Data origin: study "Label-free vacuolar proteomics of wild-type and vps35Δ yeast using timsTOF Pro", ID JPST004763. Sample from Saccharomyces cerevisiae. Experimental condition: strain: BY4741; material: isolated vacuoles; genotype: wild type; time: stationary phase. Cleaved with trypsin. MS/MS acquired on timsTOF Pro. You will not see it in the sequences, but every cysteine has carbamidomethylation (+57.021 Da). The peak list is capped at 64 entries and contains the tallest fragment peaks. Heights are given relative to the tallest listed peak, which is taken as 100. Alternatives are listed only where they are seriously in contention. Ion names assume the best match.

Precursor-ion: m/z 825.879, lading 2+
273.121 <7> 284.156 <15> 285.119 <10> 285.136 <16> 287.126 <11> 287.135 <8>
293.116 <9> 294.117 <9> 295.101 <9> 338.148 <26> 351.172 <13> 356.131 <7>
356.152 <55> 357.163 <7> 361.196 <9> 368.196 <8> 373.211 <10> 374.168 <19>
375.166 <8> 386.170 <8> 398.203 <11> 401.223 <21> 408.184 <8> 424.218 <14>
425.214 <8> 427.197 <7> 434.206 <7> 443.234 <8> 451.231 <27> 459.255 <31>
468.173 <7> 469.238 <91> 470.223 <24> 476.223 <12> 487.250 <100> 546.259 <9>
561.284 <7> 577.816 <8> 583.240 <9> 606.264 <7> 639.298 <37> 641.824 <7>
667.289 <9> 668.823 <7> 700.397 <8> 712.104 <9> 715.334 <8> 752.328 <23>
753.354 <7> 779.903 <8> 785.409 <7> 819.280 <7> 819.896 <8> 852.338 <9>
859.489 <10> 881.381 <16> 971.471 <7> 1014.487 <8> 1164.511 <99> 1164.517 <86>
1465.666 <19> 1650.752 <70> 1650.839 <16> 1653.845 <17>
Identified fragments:
y2 +WR	361.196
y3 +D	476.223
y5 +FE	752.328
y6 +E	881.381
y8 +PW	1164.511
y9++ +L	639.298
y11 +TS	1465.666
b3 +ANT	287.135
b4 +S	374.168
b5 +L	487.250
b4-H2O	356.152
b5-H2O	469.238
b5-NH3	470.223
b7-NH3	753.354
a5	459.255
precursor	1650.752
Top candidate: ANTSLPWEFEDWR (99%)
PTMs: none | Chemical formula: C76H103N19O23 | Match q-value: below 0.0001 | Protein: Intermembrane lipid transfer protein VPS13 (VPS13, Q07878) | Location: 1902-1914 | Residues whose order the peaks leave open: A1-N2, P6-W7, F9-E10, W12-R13